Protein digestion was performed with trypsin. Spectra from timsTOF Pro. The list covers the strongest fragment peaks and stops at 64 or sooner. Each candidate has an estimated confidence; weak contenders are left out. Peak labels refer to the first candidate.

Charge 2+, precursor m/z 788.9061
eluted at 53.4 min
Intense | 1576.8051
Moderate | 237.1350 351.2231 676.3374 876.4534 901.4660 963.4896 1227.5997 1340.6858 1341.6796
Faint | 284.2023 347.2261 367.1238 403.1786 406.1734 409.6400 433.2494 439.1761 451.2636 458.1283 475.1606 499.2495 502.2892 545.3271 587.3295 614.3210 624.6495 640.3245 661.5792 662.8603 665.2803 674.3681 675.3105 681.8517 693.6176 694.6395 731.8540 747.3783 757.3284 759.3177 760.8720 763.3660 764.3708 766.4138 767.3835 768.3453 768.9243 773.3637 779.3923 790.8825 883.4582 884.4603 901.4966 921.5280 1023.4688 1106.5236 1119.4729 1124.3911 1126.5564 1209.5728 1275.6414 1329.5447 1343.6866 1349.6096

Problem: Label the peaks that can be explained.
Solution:
- 1576.8051: parent
- 1227.5997: y10
- 676.3374: y5
- 1341.6796: y11 M+1
- 1340.6858: y11
- 963.4896: y8
- 876.4534: y7
- 237.1350: b2
- 901.4660: b8
- 614.3210: b5
- 883.4582: b8-H2O
- 763.3660: y6
- 451.2636: b4
- 433.2494: b4-H2O
- 1209.5728: y10-H2O
- 1126.5564: y9

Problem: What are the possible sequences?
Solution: HVITYSLSPFEQR - 99%

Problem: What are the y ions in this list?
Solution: y5, y6, y7, y8, y9, y10 and y11.

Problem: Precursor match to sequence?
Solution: Calculation gives m/z 788.9095, hence an error of -4.4 ppm.

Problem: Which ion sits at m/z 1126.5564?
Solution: m/z 1126.5564 = y9; the last 9 residues (YSLSPFEQR), charge 1+.

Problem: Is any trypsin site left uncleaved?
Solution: None.